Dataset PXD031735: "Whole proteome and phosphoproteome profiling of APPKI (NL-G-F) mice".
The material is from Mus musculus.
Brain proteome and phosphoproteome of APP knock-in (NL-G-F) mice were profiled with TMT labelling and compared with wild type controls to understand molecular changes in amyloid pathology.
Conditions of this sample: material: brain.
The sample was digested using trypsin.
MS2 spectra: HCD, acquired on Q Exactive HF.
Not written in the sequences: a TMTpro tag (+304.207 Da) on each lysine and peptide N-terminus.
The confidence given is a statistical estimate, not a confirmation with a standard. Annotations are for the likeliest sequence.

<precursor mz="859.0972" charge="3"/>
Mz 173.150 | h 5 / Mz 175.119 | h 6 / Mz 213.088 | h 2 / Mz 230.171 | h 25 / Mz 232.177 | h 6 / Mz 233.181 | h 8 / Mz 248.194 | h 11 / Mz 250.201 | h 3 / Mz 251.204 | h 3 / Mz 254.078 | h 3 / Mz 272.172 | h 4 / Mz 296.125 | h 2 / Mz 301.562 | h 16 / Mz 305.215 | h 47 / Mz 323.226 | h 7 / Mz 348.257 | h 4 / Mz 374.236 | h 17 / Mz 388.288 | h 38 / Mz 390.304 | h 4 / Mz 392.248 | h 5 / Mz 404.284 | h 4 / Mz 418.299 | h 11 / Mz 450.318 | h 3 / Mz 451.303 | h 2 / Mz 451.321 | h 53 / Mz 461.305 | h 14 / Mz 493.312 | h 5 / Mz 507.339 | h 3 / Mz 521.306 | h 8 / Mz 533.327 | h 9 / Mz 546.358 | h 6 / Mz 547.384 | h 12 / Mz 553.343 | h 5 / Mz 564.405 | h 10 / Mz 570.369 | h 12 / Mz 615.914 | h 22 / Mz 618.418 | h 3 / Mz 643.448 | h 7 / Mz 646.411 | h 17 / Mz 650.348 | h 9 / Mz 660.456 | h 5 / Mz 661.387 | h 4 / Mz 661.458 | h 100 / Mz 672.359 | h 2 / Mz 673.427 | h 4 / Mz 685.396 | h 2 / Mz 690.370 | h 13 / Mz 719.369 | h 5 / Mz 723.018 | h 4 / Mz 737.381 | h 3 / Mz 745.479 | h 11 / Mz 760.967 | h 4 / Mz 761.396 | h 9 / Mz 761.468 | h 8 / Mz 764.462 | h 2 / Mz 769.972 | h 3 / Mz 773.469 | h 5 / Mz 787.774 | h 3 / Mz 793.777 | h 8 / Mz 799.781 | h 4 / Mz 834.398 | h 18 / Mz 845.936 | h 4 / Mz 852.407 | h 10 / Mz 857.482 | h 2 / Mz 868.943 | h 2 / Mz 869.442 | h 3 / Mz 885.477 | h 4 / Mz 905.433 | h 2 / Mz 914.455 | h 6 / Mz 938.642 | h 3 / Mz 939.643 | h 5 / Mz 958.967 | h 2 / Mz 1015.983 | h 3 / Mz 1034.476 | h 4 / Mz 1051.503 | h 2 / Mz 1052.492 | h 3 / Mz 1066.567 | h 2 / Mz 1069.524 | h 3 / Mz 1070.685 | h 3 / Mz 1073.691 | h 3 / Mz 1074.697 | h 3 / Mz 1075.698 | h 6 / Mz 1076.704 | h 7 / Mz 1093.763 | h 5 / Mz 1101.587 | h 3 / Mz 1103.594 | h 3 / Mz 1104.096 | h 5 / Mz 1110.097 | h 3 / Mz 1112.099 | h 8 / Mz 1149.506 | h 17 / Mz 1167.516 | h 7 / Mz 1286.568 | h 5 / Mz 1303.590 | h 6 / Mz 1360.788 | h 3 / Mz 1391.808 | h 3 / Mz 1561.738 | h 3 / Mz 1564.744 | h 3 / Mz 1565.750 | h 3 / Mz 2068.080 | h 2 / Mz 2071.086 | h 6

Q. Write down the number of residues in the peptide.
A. It has 13 residues.

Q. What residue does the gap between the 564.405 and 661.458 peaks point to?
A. Gap 97.053: proline (P), residue mass 97.053.

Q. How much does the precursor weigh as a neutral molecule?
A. 2574.270 Da, found by subtracting 1.00728 from the m/z and multiplying the difference by 3.

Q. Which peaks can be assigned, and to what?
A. [(451.32, "y1+ +K"), (564.41, "y2+ +L"), (661.46, "y3+ +P"), (1093.76, "y4+ +K"), (547.38, "y4++"), (615.91, "y5++ +H"), (673.43, "y6++ +D"), (773.47, "y8++ +AE"), (643.45, "y3-H2O+"), (764.46, "y8-H2O++"), (521.31, "b2-H3PO4+"), (650.35, "b3-H3PO4+"), (685.40, "internal-DHK"), (305.22, "whole tag")]

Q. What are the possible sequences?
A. S[Phospho]FES[Phospho]DAEDHKPLK (secure)

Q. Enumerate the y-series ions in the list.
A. y1, y2, y3, y4, y5, y6 and y8.